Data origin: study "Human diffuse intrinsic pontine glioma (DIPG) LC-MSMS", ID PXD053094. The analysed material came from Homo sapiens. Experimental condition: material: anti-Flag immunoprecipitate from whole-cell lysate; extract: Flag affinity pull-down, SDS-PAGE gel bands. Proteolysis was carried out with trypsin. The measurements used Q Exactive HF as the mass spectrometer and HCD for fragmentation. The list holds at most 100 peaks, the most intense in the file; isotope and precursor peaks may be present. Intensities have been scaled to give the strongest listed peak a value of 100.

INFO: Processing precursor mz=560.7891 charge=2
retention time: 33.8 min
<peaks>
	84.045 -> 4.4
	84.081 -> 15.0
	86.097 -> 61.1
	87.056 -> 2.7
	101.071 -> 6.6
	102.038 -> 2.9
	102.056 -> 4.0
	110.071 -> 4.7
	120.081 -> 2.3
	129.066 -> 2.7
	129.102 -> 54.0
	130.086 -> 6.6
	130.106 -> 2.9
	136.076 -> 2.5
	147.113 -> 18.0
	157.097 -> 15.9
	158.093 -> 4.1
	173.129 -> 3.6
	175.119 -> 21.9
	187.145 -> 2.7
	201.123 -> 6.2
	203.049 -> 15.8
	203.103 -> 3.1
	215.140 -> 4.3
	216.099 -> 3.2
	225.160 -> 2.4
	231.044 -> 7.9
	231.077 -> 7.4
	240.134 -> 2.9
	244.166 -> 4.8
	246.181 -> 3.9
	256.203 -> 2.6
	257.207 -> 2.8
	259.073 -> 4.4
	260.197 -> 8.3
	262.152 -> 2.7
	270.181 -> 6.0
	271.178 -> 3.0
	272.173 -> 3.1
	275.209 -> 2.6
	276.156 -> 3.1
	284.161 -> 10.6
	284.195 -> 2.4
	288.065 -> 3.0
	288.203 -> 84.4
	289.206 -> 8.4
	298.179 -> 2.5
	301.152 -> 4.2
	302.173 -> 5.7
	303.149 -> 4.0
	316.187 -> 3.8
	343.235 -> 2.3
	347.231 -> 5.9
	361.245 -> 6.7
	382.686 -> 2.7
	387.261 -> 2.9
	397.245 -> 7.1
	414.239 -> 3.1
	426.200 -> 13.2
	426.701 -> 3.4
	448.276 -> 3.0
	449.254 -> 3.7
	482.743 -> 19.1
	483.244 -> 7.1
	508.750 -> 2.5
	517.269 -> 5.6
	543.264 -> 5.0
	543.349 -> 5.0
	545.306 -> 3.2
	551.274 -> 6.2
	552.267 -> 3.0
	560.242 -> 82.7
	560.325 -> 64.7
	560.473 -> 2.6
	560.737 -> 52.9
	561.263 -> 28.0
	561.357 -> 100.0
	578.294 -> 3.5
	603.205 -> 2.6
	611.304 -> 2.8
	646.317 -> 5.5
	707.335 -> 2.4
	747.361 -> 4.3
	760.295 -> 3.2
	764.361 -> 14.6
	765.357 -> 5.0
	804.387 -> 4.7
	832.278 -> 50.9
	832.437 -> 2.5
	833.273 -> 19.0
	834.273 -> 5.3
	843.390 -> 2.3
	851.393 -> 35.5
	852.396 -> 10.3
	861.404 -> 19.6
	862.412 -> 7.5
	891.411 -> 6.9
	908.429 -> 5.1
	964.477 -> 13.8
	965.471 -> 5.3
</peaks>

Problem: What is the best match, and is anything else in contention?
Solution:
  GVLSGEEC[Propionamide]KK	0.90

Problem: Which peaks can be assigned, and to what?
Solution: imm L/I at 86.097 | a2 at 129.102 | y7 at 851.393 | y8²⁺ at 482.743 | y1 at 147.113 | b2 at 157.097 | imm K-NH3 at 84.081 | y6 at 764.361 | y8 at 964.477 | y7²⁺ at 426.200 | y7 M+1 at 852.396 | y8²⁺ M+1 at 483.244 | y1-NH3 at 130.086 | b3 at 270.181 | y6 M+1 at 765.357 | imm E-H2O at 84.045 | imm E at 102.056 | y3 at 449.254 | y4 at 578.294 | y7²⁺ M+1 at 426.701 | b5 at 414.239 | a2 M+1 at 130.106 | y6²⁺ at 382.686 | y2 at 275.209 | y5 at 707.335

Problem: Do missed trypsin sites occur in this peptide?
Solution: Missed sites: 1, after K9.

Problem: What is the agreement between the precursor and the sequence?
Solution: From the calculated m/z, 560.7870, an error of +3.8 ppm follows.

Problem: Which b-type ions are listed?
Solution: b2, b3 and b5.